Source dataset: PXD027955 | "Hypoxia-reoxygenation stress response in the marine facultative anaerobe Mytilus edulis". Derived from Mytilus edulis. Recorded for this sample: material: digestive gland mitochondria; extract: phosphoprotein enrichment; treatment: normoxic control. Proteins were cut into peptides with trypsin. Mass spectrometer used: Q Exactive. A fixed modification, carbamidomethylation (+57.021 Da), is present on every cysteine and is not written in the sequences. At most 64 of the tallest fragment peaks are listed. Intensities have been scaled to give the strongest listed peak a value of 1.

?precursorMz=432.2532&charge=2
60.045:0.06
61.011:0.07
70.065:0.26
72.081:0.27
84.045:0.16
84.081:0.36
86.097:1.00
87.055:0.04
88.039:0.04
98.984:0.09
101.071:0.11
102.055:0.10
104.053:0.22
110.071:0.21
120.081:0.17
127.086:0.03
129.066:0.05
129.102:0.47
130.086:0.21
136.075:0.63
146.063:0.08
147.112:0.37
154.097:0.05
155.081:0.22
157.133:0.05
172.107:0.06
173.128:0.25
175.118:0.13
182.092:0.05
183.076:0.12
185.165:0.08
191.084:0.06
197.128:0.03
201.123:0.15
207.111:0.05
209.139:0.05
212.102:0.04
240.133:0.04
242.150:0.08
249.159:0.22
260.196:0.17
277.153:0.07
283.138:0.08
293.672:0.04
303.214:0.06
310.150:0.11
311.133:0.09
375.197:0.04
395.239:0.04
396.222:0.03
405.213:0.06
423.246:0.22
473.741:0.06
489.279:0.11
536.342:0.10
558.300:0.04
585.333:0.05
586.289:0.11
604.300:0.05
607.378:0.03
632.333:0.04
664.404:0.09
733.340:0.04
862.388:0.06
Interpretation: QAGAIYLK
Confidence: 99%
Mods: none
Formula: C40H66N10O11
Calculated mass: 862.4913 Da
Error: +0.7 ppm
Cleavages seen: 5 of 7
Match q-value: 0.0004
Precursor neutral mass: 862.492 Da
What each peak is:
84.045: imm. Q-NH3
84.081: imm. K-NH3
86.097: imm. L/I
101.071: a1
129.066: internal-AG
129.102: y1-H2O
130.086: y1-NH3
136.075: imm. Y
147.112: y1
172.107: a2
182.092: b2-H2O
183.076: b2-NH3
242.150: internal-GAI
249.159: internal-IY-CO
260.196: y2
277.153: internal-IY
310.150: b4-H2O
311.133: b4-NH3
405.213: internal-GAIY
423.246: precursor-H2O++
536.342: y4
604.300: b6
607.378: y5
664.404: y6